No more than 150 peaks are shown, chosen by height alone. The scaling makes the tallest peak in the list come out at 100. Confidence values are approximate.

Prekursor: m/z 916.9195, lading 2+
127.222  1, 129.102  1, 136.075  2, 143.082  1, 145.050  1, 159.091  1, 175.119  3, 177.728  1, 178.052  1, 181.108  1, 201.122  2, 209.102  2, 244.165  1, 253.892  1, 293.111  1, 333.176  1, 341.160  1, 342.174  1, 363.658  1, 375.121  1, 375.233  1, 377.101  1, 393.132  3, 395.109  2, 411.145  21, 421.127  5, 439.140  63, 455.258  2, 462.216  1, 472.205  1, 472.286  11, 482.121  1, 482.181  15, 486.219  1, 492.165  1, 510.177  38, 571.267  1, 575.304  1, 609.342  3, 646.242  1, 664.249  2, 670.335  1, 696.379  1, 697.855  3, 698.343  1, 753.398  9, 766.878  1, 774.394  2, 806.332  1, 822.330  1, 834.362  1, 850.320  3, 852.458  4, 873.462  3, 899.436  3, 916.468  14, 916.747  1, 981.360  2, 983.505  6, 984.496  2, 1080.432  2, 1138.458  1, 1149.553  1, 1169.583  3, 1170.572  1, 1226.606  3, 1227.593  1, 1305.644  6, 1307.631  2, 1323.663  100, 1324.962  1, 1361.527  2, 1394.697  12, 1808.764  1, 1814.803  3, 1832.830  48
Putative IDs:
1. C[+39.9949]GTHAPGWMVGSHPSLR	70%
Neutral mass: 1831.824 Da
Fragment annotation: immonium W = 159.09, y_1 = 175.12, internal HA-CO = 181.11, internal SL = 201.12, internal HA = 209.10, internal PGW = 341.16, y_3 = 375.23, a_4 = 411.15, b_4-H2O = 421.13, b_4 = 439.14, y_4-NH3 = 455.26, y_4 = 472.29, b_9-H2O++ = 482.18, b_5-H2O = 492.17, b_5 = 510.18, internal PGWMV = 571.27, y_5 = 609.34, b_7-H2O = 646.24, b_7 = 664.25, y_6 = 696.38, y_13++ = 697.86, y_7 = 753.40, a_8 = 822.33, b_8 = 850.32, y_8 = 852.46, b_9 = 981.36, y_9 = 983.51, b_10 = 1080.43, y_10 = 1169.58, y_11 = 1226.61, y_12-H2O = 1305.64, y_12 = 1323.66, b_13 = 1361.53, y_13 = 1394.70, precursor = 1832.83

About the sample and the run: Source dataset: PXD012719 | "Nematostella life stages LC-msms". Sample species: Nematostella vectensis. The enzyme used for digestion was trypsin. Acquired on Q Exactive. Peaks come from MaxQuant's processed lists, in which most multiply charged fragments are given as 1+.